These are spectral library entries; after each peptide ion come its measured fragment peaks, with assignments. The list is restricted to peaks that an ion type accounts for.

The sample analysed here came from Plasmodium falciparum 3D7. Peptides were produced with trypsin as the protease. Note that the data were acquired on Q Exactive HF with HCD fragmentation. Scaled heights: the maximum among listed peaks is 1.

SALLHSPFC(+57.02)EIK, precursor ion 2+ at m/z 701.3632
(102.055;0.315) immonium E
(110.071;1.000) immonium H
(120.081;0.650) immonium F
(129.102;0.651) y1-H2O
(130.086;0.465) y1-NH3
(131.081;0.189) a2
(147.113;0.676) y1
(159.076;0.403) b2
(185.128;0.118) internal-AL
(225.097;0.339) internal-HS
(251.149;0.139) internal-LH
(260.196;0.248) y2
(272.160;0.758) b3
(290.079;0.126) internal-C(+57.02)E
(338.181;0.134) internal-LHS
(494.306;0.167) a5
(500.241;0.157) y8-H2O^2
(509.243;0.183) y8^2
(522.301;0.178) b5
(534.201;0.228) internal-PFC(+57.02)E
(549.264;0.188) y4
(609.336;0.190) b6
(793.391;0.691) y6
(880.425;0.582) y7
(1017.480;0.367) y8
(1142.527;0.132) b10
ID confidence: 0.99

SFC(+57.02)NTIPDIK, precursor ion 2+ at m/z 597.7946
(84.081;0.211) immonium K-NH3
(86.097;1.000) immonium L/I
(87.056;0.091) immonium N
(88.040;0.037) immonium D
(120.081;0.530) immonium F
(129.102;0.284) y1-H2O
(130.086;0.146) y1-NH3
(133.043;0.248) immonium C(cam)
(147.113;0.207) y1
(187.144;0.044) internal-TI-CO
(197.129;0.050) internal-TI-H2O
(198.087;0.049) internal-NT-H2O
(207.113;0.559) a2
(213.087;0.132) internal-PD
(215.139;0.042) internal-TI
(216.098;0.050) internal-NT
(235.106;0.098) b2
(260.196;0.276) y2
(275.079;0.084) internal-C(+57.02)N
(326.172;0.085) internal-IPD
(358.118;0.085) internal-C(+57.02)NT-H2O
(375.224;0.058) y3
(376.127;0.061) internal-C(+57.02)NT
(472.277;0.431) y4
(585.361;0.035) y5
(686.408;0.034) y6
(800.443;0.040) y7
(960.470;0.049) y8
ID confidence: 0.99